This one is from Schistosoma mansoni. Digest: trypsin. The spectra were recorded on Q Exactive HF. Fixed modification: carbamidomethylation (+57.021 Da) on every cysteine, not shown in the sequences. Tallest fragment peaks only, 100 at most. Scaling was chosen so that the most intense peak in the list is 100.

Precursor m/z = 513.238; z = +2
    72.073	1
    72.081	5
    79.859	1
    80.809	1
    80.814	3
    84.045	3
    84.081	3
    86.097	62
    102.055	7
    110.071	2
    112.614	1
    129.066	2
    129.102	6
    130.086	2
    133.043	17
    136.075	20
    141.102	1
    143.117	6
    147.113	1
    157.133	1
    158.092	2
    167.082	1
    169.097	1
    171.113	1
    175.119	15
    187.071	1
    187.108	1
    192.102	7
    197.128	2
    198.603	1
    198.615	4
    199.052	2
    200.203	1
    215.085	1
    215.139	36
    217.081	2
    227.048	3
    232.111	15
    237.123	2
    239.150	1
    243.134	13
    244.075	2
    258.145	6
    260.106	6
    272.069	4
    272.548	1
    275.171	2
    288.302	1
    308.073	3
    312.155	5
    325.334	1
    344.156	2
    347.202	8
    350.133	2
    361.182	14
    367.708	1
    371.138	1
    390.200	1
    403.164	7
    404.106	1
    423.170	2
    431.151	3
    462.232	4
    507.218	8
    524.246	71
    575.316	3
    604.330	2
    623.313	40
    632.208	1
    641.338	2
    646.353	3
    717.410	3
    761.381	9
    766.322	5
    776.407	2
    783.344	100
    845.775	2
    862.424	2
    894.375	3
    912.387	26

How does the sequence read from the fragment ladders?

Since the precursor at m/z 513.238 has charge 2+, its neutral mass is 1024.461 Da.

y ions in order from the C-terminus, measured from water plus a proton (19.018):
y1 175.119: +156.101 = R
y? 361.182: +186.063 = a gap that could be W, or A + D, or E + G
y? 524.246: +163.064 = Y
y? 623.313: +99.067 = V
y? 783.344: +160.031 = C(+57.02)
y? 912.387: +129.043 = E
Taking the last y ion from MH+ leaves 113.08 = L/I

b series read N-terminus first; origin at a proton (1.007):
b2 243.134: +242.127 = a gap that could be E + L/I, or K + N
b3 403.164: +160.030 = C(+57.02)

What the steps support is LECVY[186.063 Da]R; they leave the rest open. Any L could be I.

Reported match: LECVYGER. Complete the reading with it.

Gap 186.063 -> GE (186.064)
The whole peptide comes to 1024.465 Da, against 1024.461 measured.

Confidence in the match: 0.99
Assignments:
  72.08 imm V
  84.05 imm E-H2O
  86.10 imm L/I
  102.06 imm E
  133.04 imm C(cam)
  136.08 imm Y
  158.09 y1-NH3
  175.12 y1
  187.07 internal-GE
  215.14 a2
  232.11 internal-CV-CO
  243.13 b2
  260.11 internal-CV
  344.16 y3-NH3
  350.13 internal-YGE
  361.18 y3
  403.16 b3
  423.17 internal-CVY
  507.22 y4-NH3
  524.25 y4
  623.31 y5
  766.32 y6-NH3
  783.34 y6
  894.38 y7-H2O
  912.39 y7